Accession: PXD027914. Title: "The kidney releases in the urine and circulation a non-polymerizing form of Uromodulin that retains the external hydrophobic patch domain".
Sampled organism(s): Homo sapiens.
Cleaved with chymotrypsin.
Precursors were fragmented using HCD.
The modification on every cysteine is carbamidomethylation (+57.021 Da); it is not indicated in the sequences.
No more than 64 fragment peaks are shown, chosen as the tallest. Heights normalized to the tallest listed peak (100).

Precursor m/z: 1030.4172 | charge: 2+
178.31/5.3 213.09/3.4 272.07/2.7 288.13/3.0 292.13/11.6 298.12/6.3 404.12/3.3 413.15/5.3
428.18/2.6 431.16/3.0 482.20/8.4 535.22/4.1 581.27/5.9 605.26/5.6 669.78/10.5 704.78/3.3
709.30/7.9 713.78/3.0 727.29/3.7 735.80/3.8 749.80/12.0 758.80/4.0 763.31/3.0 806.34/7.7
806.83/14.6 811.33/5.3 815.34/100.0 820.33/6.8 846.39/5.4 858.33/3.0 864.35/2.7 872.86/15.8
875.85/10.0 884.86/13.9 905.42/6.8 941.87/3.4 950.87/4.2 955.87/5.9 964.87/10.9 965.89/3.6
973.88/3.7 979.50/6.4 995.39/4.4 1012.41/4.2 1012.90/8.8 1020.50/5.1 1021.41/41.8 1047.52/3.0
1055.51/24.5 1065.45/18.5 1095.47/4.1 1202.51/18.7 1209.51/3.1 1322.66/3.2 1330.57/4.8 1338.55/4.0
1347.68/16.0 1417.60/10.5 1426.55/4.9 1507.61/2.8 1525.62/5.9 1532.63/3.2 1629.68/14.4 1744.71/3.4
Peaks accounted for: 292.13 is y2, 535.22 is y4, 905.42 is y7, 1065.45 is y8, 1202.51 is y9, 1330.57 is y10, 1417.60 is y11, 709.30 is y11++, 1532.63 is y12, 1629.68 is y13, 815.34 is y13++, 1744.71 is y14, 872.86 is y14++, 965.89 is y15++, 431.16 is b3, 858.33 is b7, 995.39 is b8, 1426.55 is b11, 713.78 is b11++, 1525.62 is b12, 763.31 is b12++, 820.33 is b13++, 884.86 is b14++, 964.87 is b15++, 806.34 is y13-H2O++, 806.83 is y13-NH3++, 864.35 is y14-NH3++, 298.12 is b2-H2O, 413.15 is b3-H2O, 704.78 is b11-H2O++, 1507.61 is b12-H2O, 811.33 is b13-H2O++, 875.85 is b14-H2O++, 955.87 is b15-H2O++, 288.13 is a2, 1021.41 is precursor-H2O++, 213.09 is int. DP, 404.12 is int. NEC, 428.18 is int. PDSQ
Peptide: EWDPDSQHCRDVNECL (confidence 0.99)
Modified residues: only the fixed ones
Molecular formula: C83H122N26O32S2
Theoretical neutral mass: 2058.8160 Da
Precursor mass error: +1.9 ppm
Matched intensity: 71%
Bonds covered: 14 of 15
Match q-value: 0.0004
Protein: EGF-containing fibulin-like extracellular matrix protein 2 (EFEMP2, O95967)
Protein positions: 44-59
Organism: Homo sapiens
Neutral mass: 2058.820 Da